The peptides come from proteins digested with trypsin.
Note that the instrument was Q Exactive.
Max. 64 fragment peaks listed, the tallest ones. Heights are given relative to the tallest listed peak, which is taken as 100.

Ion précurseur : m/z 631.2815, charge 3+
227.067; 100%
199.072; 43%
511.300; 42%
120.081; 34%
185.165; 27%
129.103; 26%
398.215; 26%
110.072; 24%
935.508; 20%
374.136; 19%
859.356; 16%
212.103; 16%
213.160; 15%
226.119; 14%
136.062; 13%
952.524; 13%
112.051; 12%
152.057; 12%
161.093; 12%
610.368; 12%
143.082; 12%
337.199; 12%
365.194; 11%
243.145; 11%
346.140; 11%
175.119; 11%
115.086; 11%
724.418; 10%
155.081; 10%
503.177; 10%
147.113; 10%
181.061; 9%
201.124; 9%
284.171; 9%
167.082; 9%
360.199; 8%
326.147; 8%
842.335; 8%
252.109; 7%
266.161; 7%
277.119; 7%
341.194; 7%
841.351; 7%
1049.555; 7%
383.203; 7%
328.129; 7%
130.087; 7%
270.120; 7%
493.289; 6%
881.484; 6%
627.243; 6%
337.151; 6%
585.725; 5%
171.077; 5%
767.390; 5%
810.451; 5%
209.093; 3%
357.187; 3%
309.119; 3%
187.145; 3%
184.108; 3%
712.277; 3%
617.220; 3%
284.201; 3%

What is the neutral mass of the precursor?
1890.823 Da, where the mass equals 3 times (m/z − 1.00728).

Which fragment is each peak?
147.11 = y1 +K | 284.17 = y2 +H | 341.19 = y3 +G | 398.22 = y4 +G | 511.30 = y5 +L | 610.37 = y6 +V | 724.42 = y7 +N | 935.51 = y9 +PN | 1049.56 = y10 +N | 129.10 = y1-H2O | 130.09 = y1-NH3 | 266.16 = y2-H2O | 227.07 = b2-H3PO4 | 374.14 = b3-H3PO4 | 503.18 = b4-H3PO4 | 617.22 = b5-H3PO4 | 859.36 = b7-H3PO4 | 184.11 = int(NP-CO) | 185.17 = int(VL-CO) | 212.10 = int(NP) | 213.16 = int(VL) | 243.15 = int(NK) | 252.11 = int(GGH) | 277.12 = int(FE) | 326.15 = int(NPN) | 357.19 = int(NKN) | 365.19 = int(LGGH) | 110.07 = imm(H) | 120.08 = imm(F)

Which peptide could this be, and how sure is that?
{"[+42.0106]-S[+79.9663]DFENKNPNNVLGGHK": 0.99}

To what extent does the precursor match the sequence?
theoretical_mz=631.2827; error=-1.8 ppm.